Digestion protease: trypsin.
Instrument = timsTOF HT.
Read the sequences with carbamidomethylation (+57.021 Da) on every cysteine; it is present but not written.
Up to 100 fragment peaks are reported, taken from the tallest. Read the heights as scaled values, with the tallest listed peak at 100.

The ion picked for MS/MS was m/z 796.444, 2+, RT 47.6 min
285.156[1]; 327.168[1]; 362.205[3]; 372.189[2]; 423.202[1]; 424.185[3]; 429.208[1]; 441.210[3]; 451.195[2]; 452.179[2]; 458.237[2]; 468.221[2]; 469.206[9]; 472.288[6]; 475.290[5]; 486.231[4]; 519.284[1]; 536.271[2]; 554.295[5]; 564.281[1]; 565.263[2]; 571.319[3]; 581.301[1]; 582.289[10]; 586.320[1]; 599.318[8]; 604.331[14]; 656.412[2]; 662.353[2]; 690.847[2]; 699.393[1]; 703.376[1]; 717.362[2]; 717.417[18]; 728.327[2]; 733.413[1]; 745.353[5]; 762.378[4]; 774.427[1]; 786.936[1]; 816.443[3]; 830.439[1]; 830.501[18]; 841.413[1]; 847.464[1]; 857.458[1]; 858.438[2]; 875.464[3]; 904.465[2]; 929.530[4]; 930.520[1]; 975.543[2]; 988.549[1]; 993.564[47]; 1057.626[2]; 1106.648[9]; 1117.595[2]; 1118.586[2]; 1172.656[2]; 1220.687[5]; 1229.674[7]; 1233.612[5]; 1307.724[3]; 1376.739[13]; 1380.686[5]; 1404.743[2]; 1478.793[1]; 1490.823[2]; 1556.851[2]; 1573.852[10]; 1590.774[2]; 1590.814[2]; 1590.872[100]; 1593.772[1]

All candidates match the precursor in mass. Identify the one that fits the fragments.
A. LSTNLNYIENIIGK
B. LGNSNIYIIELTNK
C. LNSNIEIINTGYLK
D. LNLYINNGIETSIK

B.

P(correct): 0.99
Labelled peaks: b3 = 285.156, y3 = 362.205, b4 = 372.189, int. NSNI = 429.208, a5 = 458.237, b5-H2O = 468.221, b5-NH3 = 469.206, y4 = 475.290, b5 = 486.231, int. YIIE = 519.284, a6 = 571.319, b6-H2O = 581.301, b6-NH3 = 582.289, y5-H2O = 586.320, b6 = 599.318, y5 = 604.331, y6 = 717.417, b7-NH3 = 745.353, b7 = 762.378, y7 = 830.501, a8 = 847.464, b8-H2O = 857.458, b8-NH3 = 858.438, b8 = 875.464, b9 = 988.549, y8 = 993.564, y9 = 1106.648, b10 = 1117.595, y10 = 1220.687, y11 = 1307.724, y12-NH3 = 1404.743, y13 = 1478.793